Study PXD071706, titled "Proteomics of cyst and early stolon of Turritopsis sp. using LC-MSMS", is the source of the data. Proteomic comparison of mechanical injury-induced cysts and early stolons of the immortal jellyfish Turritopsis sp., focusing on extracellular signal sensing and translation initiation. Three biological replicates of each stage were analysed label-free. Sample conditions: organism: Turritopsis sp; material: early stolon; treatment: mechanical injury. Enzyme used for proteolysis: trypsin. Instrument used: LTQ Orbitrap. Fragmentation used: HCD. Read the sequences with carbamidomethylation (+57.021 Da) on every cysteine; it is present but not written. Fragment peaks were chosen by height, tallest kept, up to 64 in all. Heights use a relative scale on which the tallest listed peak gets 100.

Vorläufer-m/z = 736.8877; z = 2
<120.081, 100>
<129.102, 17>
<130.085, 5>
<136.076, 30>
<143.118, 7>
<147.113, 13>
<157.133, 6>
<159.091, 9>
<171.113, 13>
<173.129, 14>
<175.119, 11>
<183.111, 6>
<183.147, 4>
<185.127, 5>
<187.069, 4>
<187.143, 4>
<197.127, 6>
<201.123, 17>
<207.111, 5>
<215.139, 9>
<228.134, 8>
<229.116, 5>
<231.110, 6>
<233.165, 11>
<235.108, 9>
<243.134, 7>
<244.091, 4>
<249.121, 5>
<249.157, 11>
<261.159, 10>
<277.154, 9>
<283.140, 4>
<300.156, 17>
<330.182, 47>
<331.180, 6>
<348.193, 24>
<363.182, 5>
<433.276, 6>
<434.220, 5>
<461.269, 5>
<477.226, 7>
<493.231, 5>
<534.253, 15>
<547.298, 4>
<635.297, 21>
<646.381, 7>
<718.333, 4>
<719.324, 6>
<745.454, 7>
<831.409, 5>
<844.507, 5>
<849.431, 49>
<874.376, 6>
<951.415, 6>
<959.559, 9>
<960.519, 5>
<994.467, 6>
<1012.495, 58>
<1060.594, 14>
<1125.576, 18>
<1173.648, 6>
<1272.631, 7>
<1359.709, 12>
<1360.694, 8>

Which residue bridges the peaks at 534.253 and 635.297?
The gap equals 101.044 and corresponds to threonine (T), which has a residue mass of 101.048.

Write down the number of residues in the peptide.
Residue count: 13.

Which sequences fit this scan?
* LSFLYLTTGNTDK (near certain)

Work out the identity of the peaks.
120.081,imm F
129.102,y1-H2O
130.085,y1-NH3
136.076,imm Y
147.113,y1
173.129,a2
183.111,b2-H2O
187.143,int LT-CO
197.127,int LT-H2O
201.123,b2
207.111,int SF-CO
215.139,int LT
233.165,int FL-CO
235.108,int SF
249.157,int LY-CO
261.159,int FL
277.154,int LY
330.182,b3-H2O
348.193,b3
363.182,y3
461.269,b4
477.226,y4
534.253,y5
635.297,y6
718.333,y7-H2O
719.324,y7-NH3
831.409,y8-H2O
849.431,y8
994.467,y9-H2O
1012.495,y9
1125.576,y10
1272.631,y11

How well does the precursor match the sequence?
Error +3.4 ppm vs. calculated m/z 736.8852.

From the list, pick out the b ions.
b2, b3 and b4.